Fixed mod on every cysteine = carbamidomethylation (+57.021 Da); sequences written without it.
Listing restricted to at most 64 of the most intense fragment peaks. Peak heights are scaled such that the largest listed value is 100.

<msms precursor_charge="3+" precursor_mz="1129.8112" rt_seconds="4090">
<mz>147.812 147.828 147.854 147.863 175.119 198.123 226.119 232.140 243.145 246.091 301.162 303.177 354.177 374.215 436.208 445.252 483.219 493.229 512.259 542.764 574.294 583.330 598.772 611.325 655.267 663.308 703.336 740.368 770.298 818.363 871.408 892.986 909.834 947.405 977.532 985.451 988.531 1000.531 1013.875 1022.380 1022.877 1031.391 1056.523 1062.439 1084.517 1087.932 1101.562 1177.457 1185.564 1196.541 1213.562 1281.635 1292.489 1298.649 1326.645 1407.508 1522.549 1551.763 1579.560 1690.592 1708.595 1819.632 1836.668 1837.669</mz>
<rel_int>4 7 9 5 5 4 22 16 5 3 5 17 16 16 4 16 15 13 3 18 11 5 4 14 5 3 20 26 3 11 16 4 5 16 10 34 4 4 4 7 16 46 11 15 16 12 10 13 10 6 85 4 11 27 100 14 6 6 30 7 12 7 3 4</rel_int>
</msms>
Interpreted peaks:
175.119 y1 +R
232.140 y2 +G
303.177 y3 +A
374.215 y4 +A
445.252 y5 +A
574.294 y6 +E
703.336 y7 +E
818.363 y8 +D
947.405 y9 +E
1062.439 y10 +D
1177.457 y11 +D
1292.489 y12 +D
1407.508 y13 +D
1522.549 y14 +D
1579.560 y15 +G
1708.595 y16 +E
1836.668 y17 +Q
1031.391 y19^2+ +PQ
1087.932 y20^2+ +L
301.162 b3 +RGS
512.259 b6 +PGG
611.325 b7 +V
740.368 b8 +E
871.408 b9 +M
436.208 b9^2+
985.451 b10 +N
493.229 b10^2+
1084.517 b11 +V
542.764 b11^2+
1213.562 b12 +E
1326.645 b13 +L
1551.763 b15 +PQ
1690.592 y16-H2O
1819.632 y17-NH3
909.834 y17-H2O^2+
1022.380 y19-H2O^2+
1022.877 y19-NH3^2+
1196.541 b12-NH3
598.772 b12-NH3^2+
583.330 a7
1056.523 a11
1185.564 a12
1298.649 a13
198.123 int. PQ-CO
226.119 int. PQ
246.091 int. MN
354.177 int. PQQ
483.219 int. PQQE
655.267 int. PQQEGD
1837.669 y17 isotope
Peptide: RGSPGGVEMNVELPQQEGDDDDDEDEEAAAGR (0.99)
Precursor mass error: +1.2 ppm; Explained intensity: 91%; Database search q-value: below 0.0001; Protein match: BLOC-1-related complex subunit 6 (Borcs6, Q9D6W8); Measured neutral mass: 3386.412 Da

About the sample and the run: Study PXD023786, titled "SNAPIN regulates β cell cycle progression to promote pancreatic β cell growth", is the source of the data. Species: Mus musculus. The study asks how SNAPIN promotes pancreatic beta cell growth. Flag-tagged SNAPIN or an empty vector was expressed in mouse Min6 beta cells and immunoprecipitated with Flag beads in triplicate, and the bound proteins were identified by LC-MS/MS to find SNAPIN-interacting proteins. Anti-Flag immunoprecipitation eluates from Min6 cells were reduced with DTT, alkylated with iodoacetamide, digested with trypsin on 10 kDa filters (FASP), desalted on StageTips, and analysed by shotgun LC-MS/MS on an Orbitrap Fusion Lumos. The digestion used trypsin. Recorded with HCD fragmentation (instrument: Orbitrap Fusion Lumos).